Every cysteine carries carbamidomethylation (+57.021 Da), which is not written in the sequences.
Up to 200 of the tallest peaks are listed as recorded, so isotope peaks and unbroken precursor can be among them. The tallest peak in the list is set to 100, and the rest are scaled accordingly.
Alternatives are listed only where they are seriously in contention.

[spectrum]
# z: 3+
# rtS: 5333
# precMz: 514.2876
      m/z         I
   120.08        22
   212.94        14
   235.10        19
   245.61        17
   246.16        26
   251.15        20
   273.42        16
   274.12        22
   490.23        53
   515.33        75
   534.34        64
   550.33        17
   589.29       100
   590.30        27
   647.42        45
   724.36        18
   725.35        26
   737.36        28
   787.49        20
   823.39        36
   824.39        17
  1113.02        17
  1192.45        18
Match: HLLLGLASFVEDAR [99%]
Modifications: none; Theoretical neutral mass: 1539.8409 Da; Matched intensity: 60%; Precursor neutral mass: 1539.841 Da
Peak annotations: 589.29: y5; 534.34: b5; 490.23: y4; 647.42: b6; 823.39: y7; 590.30: y5 M+1; 246.16: y2; 120.08: F immonium; 251.15: b2; 787.49: b8-H2O; 824.39: y7 M+1

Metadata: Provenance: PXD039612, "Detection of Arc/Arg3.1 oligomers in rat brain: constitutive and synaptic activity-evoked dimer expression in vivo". Derived from Rattus norvegicus. For digestion, trypsin was used. MS2 spectra: HCD, acquired on Orbitrap Exploris 480.